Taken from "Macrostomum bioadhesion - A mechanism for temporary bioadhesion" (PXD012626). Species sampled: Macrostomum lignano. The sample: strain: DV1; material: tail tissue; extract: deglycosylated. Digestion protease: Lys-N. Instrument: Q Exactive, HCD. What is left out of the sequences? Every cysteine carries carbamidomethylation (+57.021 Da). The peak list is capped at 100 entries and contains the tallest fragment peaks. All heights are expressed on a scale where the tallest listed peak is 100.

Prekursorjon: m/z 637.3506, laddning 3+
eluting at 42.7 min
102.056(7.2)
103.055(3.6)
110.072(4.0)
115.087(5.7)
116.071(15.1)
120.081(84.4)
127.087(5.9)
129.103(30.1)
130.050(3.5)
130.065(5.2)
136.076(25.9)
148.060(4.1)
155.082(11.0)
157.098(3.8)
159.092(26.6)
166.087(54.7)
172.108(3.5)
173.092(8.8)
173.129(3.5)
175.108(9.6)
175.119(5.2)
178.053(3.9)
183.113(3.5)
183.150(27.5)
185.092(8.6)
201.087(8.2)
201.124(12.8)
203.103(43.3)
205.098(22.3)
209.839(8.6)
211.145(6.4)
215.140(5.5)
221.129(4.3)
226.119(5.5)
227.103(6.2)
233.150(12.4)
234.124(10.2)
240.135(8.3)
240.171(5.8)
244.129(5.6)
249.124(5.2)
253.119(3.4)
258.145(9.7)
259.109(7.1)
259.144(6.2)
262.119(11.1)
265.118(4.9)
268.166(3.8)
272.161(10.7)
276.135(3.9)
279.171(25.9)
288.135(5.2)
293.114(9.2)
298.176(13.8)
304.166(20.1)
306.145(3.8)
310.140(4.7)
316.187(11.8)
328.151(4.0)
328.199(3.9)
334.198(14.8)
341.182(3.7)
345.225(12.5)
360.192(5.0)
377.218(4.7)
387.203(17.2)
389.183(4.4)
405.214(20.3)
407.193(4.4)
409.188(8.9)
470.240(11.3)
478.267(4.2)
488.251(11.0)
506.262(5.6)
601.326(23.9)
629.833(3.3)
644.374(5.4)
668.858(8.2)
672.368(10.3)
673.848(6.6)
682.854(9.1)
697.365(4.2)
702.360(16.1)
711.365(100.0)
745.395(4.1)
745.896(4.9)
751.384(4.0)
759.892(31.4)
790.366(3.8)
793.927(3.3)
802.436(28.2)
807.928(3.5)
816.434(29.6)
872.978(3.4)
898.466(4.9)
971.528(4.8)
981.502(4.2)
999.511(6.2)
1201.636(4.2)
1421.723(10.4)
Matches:
1) KDKCIRAVTEYGPIIF: 0.90
Modifications: only the fixed ones | Theoretical neutral mass: 1909.0132 Da | Share of listed intensity explained: 41% | Bond coverage: 7 of 15 | Measured neutral mass: 1909.030 Da | Stretches of unproven order: K1-D2, K3-E10
Ions assigned: y1 at 166.09; y2 at 279.17; b2 at 244.13; b10 at 1201.64; b10^2 at 601.33; b11^2 at 682.85; b12 at 1421.72; b12^2 at 711.37; b13^2 at 759.89; b14^2 at 816.43; b15^2 at 872.98; b2-H2O at 226.12; b2-NH3 at 227.10; b11-H2O^2 at 673.85; b12-H2O^2 at 702.36; b13-NH3^2 at 751.38; b14-NH3^2 at 807.93; internal GPI at 268.17; internal AVT at 272.16; immonium E at 102.06; immonium F at 120.08; immonium Y at 136.08